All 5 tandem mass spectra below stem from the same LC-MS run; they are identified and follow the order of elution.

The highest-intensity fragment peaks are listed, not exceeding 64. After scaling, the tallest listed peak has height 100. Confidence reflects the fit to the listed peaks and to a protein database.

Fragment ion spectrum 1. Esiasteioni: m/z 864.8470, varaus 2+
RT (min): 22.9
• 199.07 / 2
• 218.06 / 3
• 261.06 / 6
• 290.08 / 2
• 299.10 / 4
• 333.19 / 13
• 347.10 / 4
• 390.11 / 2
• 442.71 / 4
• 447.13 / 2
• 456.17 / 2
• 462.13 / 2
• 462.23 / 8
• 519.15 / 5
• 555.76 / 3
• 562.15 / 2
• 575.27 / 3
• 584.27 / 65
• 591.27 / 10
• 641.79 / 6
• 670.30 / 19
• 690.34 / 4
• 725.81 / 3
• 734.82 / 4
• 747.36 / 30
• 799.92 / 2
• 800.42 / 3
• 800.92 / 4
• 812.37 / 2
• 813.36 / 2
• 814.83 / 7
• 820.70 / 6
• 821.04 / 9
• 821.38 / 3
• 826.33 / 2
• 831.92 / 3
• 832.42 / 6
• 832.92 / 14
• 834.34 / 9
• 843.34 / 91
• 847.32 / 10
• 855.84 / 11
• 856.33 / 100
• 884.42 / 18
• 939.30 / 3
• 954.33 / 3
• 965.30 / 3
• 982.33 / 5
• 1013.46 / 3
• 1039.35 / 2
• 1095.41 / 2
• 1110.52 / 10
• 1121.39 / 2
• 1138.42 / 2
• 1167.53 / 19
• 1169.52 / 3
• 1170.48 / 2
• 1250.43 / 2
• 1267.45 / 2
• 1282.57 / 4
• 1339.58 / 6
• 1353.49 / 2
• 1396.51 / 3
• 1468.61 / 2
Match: [Carbamyl]-GC[Carbamidomethyl]EGDGPEHGVEEGTR
Estimated probability: 99%
Could also be: none
Source protein: Protein Shroom3 (SHROOM3, Q8TF72) | Species: Homo sapiens
Ions assigned: [(261.06, "b2"), (290.08, "int. C[Carbamidomethyl]E"), (333.19, "y3"), (347.10, "int. C[Carbamidomethyl]EG"), (390.11, "b3"), (442.71, "y8++"), (447.13, "b4"), (462.13, "int. C[Carbamidomethyl]EGD"), (462.23, "y4"), (555.76, "y10++"), (562.15, "b5"), (575.27, "y11-H2O++"), (584.27, "y11++"), (591.27, "y5"), (641.79, "y12++"), (670.30, "y13++"), (690.34, "y6"), (725.81, "y14-H2O++"), (734.82, "y14++"), (747.36, "y7"), (814.83, "y15++"), (855.84, "precursor-H2O++"), (856.33, "precursor-NH3++"), (884.42, "y8"), (954.33, "a9"), (982.33, "b9"), (1013.46, "y9"), (1039.35, "b10"), (1110.52, "y10"), (1138.42, "b11"), (1167.53, "y11"), (1267.45, "b12"), (1282.57, "y12"), (1339.58, "y13"), (1396.51, "b13")]

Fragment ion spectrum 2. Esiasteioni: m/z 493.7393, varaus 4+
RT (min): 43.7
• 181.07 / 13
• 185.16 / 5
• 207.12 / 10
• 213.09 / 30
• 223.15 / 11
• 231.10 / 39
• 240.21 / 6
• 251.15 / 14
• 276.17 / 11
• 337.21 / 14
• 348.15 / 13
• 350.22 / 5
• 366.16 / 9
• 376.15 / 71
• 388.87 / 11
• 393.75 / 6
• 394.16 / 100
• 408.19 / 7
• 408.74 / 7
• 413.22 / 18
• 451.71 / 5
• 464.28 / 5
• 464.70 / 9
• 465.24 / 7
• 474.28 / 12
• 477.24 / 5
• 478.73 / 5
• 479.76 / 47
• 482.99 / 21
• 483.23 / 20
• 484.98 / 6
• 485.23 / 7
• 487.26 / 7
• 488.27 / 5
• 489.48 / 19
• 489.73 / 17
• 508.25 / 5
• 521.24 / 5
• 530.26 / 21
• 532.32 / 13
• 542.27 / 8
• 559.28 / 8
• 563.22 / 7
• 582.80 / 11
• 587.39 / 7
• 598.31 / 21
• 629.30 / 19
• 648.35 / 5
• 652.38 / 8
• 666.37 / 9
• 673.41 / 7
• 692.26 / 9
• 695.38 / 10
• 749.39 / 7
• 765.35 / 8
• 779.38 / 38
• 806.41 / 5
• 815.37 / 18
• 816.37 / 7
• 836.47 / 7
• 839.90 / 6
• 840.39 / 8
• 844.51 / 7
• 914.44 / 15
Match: [Carbamyl]-HLGNDEVHIVWSEHTR
Estimated probability: 99%
Could also be: none
Source protein: Ral GTPase-activating protein subunit alpha-1 (RALGAPA1, Q6GYQ0) | Species: Homo sapiens
Ions assigned: [(181.07, "b1"), (207.12, "y3++"), (276.17, "y2"), (350.22, "int. VHI"), (388.87, "y9+++"), (408.19, "y6++"), (413.22, "y3"), (464.70, "b8-NH3++"), (489.48, "precursor-NH3++++"), (489.73, "precursor-NH3++++ isotope"), (521.24, "b9-NH3++"), (542.27, "y4"), (563.22, "b5-NH3"), (582.80, "y9++"), (629.30, "y5"), (692.26, "b6-NH3"), (815.37, "y6"), (839.90, "y14++"), (840.39, "y14++ isotope"), (914.44, "y7")]

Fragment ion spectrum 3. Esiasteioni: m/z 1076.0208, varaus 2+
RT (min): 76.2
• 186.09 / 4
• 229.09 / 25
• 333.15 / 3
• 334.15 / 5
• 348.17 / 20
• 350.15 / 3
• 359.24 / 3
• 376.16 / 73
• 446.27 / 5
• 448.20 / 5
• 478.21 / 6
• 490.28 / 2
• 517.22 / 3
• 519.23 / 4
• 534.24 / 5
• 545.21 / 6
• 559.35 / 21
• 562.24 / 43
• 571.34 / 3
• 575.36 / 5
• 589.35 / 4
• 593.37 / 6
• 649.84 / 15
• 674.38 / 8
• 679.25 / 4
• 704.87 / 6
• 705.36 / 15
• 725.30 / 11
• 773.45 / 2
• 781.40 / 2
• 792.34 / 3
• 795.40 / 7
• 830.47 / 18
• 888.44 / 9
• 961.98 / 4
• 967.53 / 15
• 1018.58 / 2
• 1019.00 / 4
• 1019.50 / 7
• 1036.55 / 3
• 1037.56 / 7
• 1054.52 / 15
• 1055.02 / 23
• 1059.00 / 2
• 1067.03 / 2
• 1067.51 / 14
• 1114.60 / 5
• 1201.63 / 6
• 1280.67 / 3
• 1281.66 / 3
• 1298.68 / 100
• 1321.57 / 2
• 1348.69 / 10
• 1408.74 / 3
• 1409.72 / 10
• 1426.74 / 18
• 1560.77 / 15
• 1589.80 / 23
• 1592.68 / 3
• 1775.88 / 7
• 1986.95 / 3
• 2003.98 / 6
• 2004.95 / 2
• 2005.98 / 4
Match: [Carbamyl]-ANFWYQPSFHGVDLSALR
Estimated probability: 99%
Could also be: none
Source protein: Histone-arginine methyltransferase CARM1 (CARM1, Q86X55) | Species: Homo sapiens
Ions assigned: [(229.09, "b2"), (334.15, "int. FW"), (348.17, "a3"), (350.15, "int. WY"), (359.24, "y3"), (376.16, "b3"), (446.27, "y4"), (448.20, "int. NFW"), (478.21, "int. WYQ"), (534.24, "a4"), (545.21, "b4-NH3"), (559.35, "y5"), (562.24, "b4"), (649.84, "y12++"), (674.38, "y6"), (704.87, "y13-H2O++"), (705.36, "y13-NH3++"), (725.30, "b5"), (773.45, "y7"), (795.40, "y14++"), (830.47, "y8"), (888.44, "y15++"), (961.98, "y16++"), (967.53, "y9"), (1019.00, "y17++"), (1019.50, "y17++ isotope"), (1067.51, "precursor-NH3++"), (1114.60, "y10"), (1201.63, "y11"), (1280.67, "y12-H2O"), (1281.66, "y12-NH3"), (1298.68, "y12"), (1321.57, "b10"), (1408.74, "y13-H2O"), (1409.72, "y13-NH3"), (1426.74, "y13"), (1589.80, "y14"), (1592.68, "b13"), (1775.88, "y15")]

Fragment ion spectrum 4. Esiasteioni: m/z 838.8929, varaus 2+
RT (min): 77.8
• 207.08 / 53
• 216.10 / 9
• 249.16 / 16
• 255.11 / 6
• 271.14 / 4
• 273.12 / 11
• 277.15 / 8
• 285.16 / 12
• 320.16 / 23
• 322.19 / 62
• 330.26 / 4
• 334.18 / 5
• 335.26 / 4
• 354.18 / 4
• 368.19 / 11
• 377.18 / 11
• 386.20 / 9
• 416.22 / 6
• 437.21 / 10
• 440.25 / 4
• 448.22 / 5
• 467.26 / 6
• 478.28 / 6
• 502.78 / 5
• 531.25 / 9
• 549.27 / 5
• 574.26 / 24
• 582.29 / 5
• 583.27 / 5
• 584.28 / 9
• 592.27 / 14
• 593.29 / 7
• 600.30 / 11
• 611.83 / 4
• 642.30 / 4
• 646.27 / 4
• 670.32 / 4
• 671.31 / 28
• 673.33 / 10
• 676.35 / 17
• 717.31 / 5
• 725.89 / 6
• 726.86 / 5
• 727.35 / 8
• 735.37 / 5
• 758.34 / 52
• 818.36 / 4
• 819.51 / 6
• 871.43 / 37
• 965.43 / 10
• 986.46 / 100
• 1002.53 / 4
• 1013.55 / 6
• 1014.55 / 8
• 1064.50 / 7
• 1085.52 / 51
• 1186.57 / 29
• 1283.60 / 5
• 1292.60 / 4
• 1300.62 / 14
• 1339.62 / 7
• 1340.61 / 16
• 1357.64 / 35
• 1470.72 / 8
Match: [Carbamyl]-YLGNTVDLSSFDFR
Estimated probability: 99%
Could also be: none
Source protein: Methyl-CpG-binding domain protein 2 (MBD2, Q9UBB5) | Species: Homo sapiens
Ions assigned: [(207.08, "b1"), (216.10, "int. NT"), (255.11, "int. GNT-H2O"), (273.12, "int. GNT"), (285.16, "int. LGN"), (320.16, "b2"), (322.19, "y2"), (377.18, "b3"), (386.20, "int. LGNT"), (437.21, "y3"), (574.26, "b5-H2O"), (584.28, "y4"), (592.27, "b5"), (642.30, "y11-NH3++"), (670.32, "y12-H2O++"), (671.31, "y5"), (673.33, "b6-H2O"), (726.86, "y13-H2O++"), (727.35, "y13-NH3++"), (758.34, "y6"), (871.43, "y7"), (986.46, "y8"), (1085.52, "y9"), (1186.57, "y10"), (1283.60, "y11-NH3"), (1300.62, "y11"), (1339.62, "y12-H2O"), (1340.61, "y12-NH3"), (1357.64, "y12"), (1470.72, "y13")]

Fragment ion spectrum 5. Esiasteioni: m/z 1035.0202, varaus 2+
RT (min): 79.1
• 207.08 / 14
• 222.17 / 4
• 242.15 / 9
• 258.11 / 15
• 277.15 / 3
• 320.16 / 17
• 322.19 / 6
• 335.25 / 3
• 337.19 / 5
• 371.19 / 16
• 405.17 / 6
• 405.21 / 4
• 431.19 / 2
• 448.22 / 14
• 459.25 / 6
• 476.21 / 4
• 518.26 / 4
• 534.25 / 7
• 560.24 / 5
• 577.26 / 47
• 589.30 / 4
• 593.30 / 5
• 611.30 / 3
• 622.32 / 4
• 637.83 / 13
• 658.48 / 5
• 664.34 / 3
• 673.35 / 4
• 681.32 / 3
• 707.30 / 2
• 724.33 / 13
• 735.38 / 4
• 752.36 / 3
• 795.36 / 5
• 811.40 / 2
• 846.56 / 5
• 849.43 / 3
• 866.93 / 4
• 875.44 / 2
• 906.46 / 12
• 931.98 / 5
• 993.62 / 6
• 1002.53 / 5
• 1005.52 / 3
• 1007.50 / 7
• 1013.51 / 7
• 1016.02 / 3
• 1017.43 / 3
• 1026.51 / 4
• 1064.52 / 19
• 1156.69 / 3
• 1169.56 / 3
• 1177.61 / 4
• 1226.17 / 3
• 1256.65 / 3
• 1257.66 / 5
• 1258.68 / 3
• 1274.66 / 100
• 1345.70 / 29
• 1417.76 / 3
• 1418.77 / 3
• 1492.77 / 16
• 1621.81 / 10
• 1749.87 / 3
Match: [Carbamyl]-YLQEFAPLGTGGGLYHFR
Estimated probability: 90%
Could also be: none
Source protein: Mannose-1-phosphate guanylyltransferase regulatory subunit alpha (GMPPA, Q96IJ6) | Species: Homo sapiens
Ions assigned: [(207.08, "b1"), (242.15, "int. LQ"), (258.11, "int. QE"), (277.15, "int. LY"), (320.16, "b2"), (322.19, "y2"), (371.19, "int. LQE"), (405.17, "int. QEF"), (431.19, "b3-NH3"), (448.22, "b3"), (459.25, "y3"), (476.21, "int. QEFA"), (518.26, "int. LQEF"), (560.24, "b4-NH3"), (577.26, "b4"), (637.83, "y12++"), (664.34, "y13-H2O++"), (673.35, "y13++"), (707.30, "b5-NH3"), (724.33, "b5"), (795.36, "b6"), (811.40, "y15++"), (849.43, "y7"), (866.93, "y16-NH3++"), (875.44, "y16++"), (906.46, "y8"), (931.98, "y17++"), (1007.50, "y9"), (1026.51, "precursor-NH3++"), (1064.52, "y10"), (1177.61, "y11"), (1256.65, "y12-H2O"), (1257.66, "y12-H2O isotope"), (1274.66, "y12"), (1345.70, "y13"), (1492.77, "y14"), (1621.81, "y15"), (1749.87, "y16")]

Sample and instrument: organism=Homo sapiens. Sample details: strain: BT-474; material: cultured breast cancer cells; extract: full proteome, hydrophilic strong anion exchange fractionation; fraction: 20. The proteins underwent trypsin digestion. Acquired with HCD fragmentation.